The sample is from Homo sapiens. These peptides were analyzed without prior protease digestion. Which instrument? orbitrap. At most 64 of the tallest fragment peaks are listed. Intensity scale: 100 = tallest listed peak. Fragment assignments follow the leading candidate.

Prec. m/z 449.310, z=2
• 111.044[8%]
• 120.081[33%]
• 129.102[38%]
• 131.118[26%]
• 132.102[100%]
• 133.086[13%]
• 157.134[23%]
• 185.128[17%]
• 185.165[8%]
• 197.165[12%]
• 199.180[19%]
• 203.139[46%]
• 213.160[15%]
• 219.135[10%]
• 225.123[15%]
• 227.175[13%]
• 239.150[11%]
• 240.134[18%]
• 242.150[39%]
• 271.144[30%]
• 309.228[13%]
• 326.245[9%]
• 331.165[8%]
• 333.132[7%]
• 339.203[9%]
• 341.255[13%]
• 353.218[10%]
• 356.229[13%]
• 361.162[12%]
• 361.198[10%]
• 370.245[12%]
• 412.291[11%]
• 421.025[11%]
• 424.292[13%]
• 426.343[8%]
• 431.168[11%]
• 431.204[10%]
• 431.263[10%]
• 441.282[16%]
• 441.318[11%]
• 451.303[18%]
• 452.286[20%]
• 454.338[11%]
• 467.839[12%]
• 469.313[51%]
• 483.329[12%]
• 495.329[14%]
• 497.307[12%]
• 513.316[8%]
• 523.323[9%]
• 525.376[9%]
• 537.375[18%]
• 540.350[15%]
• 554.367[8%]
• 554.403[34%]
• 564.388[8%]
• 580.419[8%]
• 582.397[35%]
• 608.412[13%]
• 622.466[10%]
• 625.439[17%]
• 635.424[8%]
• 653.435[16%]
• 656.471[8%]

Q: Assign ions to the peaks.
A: {"y1": 132.10, "b4": 469.31, "y2": 203.14, "b2": 242.15, "b5": 582.40, "a5": 554.40, "b4-NH3": 452.29, "b4-H2O": 451.30, "y2-H2O": 185.13, "b2-NH3": 225.12, "int(QKV)": 356.23, "int(KVI)": 341.26, "b3": 370.25, "int(KVIL)": 454.34, "a4": 441.32, "b3-NH3": 353.22, "int(VIL)": 326.25, "y6": 656.47, "b5-H2O": 564.39}

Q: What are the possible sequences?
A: IQKVILAL
Estimated confidence: 0.90

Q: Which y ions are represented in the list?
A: y1, y2 and y6.

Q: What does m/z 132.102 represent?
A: Peak m/z 132.102 -> y1: the last residue (L), charge 1+.